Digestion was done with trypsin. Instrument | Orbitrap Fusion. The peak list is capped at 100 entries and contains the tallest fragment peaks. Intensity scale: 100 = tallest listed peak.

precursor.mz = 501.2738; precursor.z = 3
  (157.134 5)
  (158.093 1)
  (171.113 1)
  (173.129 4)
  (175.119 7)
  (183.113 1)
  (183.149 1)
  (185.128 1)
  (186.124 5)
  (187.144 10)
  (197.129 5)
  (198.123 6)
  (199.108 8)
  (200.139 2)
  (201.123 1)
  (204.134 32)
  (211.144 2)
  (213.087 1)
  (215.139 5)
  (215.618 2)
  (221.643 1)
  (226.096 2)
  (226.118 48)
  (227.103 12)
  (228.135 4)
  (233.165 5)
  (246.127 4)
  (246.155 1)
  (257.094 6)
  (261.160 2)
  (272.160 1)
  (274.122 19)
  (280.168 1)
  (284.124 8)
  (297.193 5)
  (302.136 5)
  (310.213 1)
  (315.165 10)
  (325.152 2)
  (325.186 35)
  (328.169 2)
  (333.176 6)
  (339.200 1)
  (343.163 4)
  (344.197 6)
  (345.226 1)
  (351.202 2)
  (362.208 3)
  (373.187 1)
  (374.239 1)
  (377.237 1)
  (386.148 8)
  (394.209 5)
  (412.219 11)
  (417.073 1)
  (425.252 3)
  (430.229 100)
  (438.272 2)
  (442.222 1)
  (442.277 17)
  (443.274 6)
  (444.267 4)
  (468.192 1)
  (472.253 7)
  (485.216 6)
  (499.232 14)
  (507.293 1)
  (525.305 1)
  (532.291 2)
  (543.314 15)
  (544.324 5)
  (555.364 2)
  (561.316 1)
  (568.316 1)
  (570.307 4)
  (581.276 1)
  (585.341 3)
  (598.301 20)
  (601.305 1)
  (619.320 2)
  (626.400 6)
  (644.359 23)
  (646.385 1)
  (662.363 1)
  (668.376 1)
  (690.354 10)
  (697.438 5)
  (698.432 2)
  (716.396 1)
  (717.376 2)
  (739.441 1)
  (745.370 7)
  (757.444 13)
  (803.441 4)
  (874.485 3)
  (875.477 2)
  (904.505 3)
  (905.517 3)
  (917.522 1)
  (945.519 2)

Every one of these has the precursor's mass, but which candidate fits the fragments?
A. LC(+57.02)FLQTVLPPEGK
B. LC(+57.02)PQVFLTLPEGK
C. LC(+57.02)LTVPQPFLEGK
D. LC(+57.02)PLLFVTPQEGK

Candidate B, LC(+57.02)PQVFLTLPEGK.

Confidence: high
Peak assignments: 430.23 (y4) | 226.12 (int. PQ) | 325.19 (int. PQV) | 204.13 (y2) | 644.36 (y6) | 598.30 (b5) | 274.12 (b2) | 543.31 (y5) | 499.23 (b4) | 757.44 (y7) | 227.10 (int. PE) | 412.22 (y4-H2O) | 315.17 (y3-H2O) | 187.14 (int. LT-CO) | 284.12 (int. PEG) | 199.11 (int. PE-CO) | 386.15 (int. C(+57.02)PQ) | 472.25 (int. PQVF) | 745.37 (b6) | 333.18 (y3) | 485.22 (int. C(+57.02)PQV) | 344.20 (int. FLT-H2O) | 198.12 (int. PQ-CO) | 233.17 (int. FL-CO) | 186.12 (y2-H2O) | 215.14 (int. LT) | 197.13 (int. LT-H2O) | 570.31 (a5) | 246.13 (a2) | 228.14 (int. QV) | 585.34 (int. PQVFL) | 904.51 (y8) | 362.21 (int. FLT) | 261.16 (int. FL) | 717.38 (a6) | 211.14 (int. LP) | 215.62 (y4++) | 200.14 (int. QV-CO) | 525.31 (y5-H2O) | 581.28 (b5-NH3) | 183.15 (int. LP-CO) | 272.16 (y5++)
Probable second peptide in the scan: RLFDSAIAAIPGLR (3+), giving 175.12 (y1) | 345.23 (y3) | 442.28 (y4) | 532.29 (b4) | 555.36 (y5) | 619.32 (b5) | 626.40 (y6) | 690.35 (b6) | 697.44 (y7) | 803.44 (b7) | 945.52 (b9)